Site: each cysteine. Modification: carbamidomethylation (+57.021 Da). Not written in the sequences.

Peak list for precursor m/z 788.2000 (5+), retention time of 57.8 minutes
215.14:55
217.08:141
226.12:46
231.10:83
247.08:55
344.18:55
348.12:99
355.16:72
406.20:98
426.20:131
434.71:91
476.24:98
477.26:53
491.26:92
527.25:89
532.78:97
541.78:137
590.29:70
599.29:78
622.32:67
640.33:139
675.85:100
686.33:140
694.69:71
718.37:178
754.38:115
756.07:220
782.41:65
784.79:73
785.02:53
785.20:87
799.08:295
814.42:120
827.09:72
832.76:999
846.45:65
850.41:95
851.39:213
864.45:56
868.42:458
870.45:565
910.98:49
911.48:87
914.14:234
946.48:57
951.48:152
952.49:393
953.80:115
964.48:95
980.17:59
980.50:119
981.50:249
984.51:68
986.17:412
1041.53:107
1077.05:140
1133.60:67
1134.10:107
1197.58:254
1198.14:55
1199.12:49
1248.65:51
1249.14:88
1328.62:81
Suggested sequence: APQETLNGGITDMLTELANFEKNVSQAIHKYNAYR
Reliability: probable
Other possibilities: PAQETLNGGITDMLTELANFEKNVSQAIHKYNAYR (unlikely)
Two adjacent residues could be the other way round.
Modifications: none
Calculated monoisotopic mass: 3935.9476 Da
Precursor error: +4.1 ppm
Matched intensity: 82%
Protein's organism: Homo sapiens
Order taken from the database: A1-E4, N23-V24, S25-I28, Y31-R35
Peak identities (first sequence): 215.14 [int. TL]; 217.08 [int. TD]; 226.12 [int. PQ]; 231.10 [int. ET]; 247.08 [int. DM]; 344.18 [int. ETL]; 348.12 [int. TDM]; 355.16 [int. PQE]; 426.20 [b(4)]; 476.24 [y(7)++]; 527.25 [b(5)]; 622.32 [b(6)-H2O]; 640.33 [b(6)]; 675.85 [y(11)++]; 686.33 [y(5)]; 694.69 [y(17)+++]; 718.37 [y(18)+++]; 754.38 [b(7)]; 756.07 [y(19)+++]; 782.41 [y(13)++]; 784.79 [precursor-NH3^5]; 799.08 [y(20)+++]; 814.42 [y(6)]; 832.76 [y(21)+++]; 846.45 [y(14)++]; 850.41 [b(9)-H2O]; 851.39 [b(9)-NH3]; 868.42 [b(9)]; 870.45 [y(22)+++]; 910.98 [y(15)++]; 911.48 [y(15)++ isotope]; 914.14 [y(23)+++]; 951.48 [y(7)]; 952.49 [y(24)+++]; 964.48 [b(10)-NH3]; 981.50 [b(10)]; 984.51 [y(16)++]; 986.17 [y(25)+++]; 1041.53 [y(17)++]; 1077.05 [y(18)++]; 1133.60 [y(19)++]; 1134.10 [y(19)++ isotope]; 1197.58 [b(12)]; 1328.62 [b(13)]

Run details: The sample was prepared from Homo sapiens. enzyme=trypsin. Fragment ions were generated by HCD.